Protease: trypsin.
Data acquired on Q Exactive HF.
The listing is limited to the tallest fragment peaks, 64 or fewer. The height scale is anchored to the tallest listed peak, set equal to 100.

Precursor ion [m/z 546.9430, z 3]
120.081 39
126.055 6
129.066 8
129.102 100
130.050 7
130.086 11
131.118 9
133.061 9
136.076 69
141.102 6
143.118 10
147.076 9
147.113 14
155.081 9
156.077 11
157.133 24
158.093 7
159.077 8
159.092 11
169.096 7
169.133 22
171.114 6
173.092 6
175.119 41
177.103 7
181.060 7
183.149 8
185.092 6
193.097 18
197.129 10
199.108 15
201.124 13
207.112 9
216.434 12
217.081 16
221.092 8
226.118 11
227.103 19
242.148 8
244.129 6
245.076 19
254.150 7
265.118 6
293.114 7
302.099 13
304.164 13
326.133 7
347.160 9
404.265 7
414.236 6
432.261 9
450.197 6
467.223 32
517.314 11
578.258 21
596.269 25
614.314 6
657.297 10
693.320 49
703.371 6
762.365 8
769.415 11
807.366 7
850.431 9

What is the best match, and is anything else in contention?
#1 AIKGFVTDNPEYER	0.99

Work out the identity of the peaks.
| m/z | ion |
|---|---|
| 120.081 | imm. F |
| 136.076 | imm. Y |
| 157.133 | a2 |
| 158.093 | y1-NH3 |
| 175.119 | y1 |
| 304.164 | y2 |
| 347.160 | y5++ |
| 432.261 | internal KGFV |
| 450.197 | y3-NH3 |
| 467.223 | y3 |
| 517.314 | b5 |
| 578.258 | y4-H2O |
| 596.269 | y4 |
| 693.320 | y5 |
| 807.366 | y6 |